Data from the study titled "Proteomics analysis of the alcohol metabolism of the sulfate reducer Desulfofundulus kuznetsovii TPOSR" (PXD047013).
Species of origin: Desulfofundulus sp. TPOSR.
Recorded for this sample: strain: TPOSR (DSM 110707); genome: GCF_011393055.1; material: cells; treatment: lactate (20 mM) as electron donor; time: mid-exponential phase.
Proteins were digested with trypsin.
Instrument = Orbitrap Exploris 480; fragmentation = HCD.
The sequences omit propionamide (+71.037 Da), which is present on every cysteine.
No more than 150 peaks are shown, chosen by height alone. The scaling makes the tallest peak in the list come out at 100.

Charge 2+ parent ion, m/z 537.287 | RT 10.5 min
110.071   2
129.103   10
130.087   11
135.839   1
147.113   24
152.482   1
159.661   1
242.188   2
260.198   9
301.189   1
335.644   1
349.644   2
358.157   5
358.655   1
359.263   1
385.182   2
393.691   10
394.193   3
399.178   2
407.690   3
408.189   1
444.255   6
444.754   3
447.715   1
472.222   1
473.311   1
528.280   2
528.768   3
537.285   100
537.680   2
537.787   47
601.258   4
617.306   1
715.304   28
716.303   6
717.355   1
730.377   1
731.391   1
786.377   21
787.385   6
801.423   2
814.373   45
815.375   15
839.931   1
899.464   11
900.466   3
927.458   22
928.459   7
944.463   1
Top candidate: ADREENVIK 99%
Bond coverage: 7 of 8; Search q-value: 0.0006; Source protein: Large ribosomal subunit protein uL4 (rplD, A0A1M6G7V7); Position in protein: 157-165; Specificity: one end was not made by the enzyme
Interpreted peaks: 147.113 is y1+ | 260.198 is y2+ | 359.263 is y3+ | 473.311 is y4+ | 731.391 is y6+ | 444.255 is y7++ | 472.222 is b4+ | 601.258 is b5+ | 715.304 is b6+ | 358.157 is b6++ | 814.373 is b7+ | 407.690 is b7++ | 927.458 is b8+ | 129.103 is y1-H2O+ | 130.087 is y1-NH3+ | 242.188 is y2-H2O+ | 349.644 is b6-NH3++ | 399.178 is b7-NH3++ | 786.377 is a7+ | 899.464 is a8+ | 528.280 is p-H2O++ | 528.768 is p-NH3++ | 537.285 is p++ | 358.655 is b6++ 13C | 408.189 is b7++ 13C | 444.754 is y7++ 13C | 537.787 is p++ 13C | 716.303 is b6+ 13C | 787.385 is a7+ 13C | 815.375 is b7+ 13C | 900.466 is a8+ 13C | 928.459 is b8+ 13C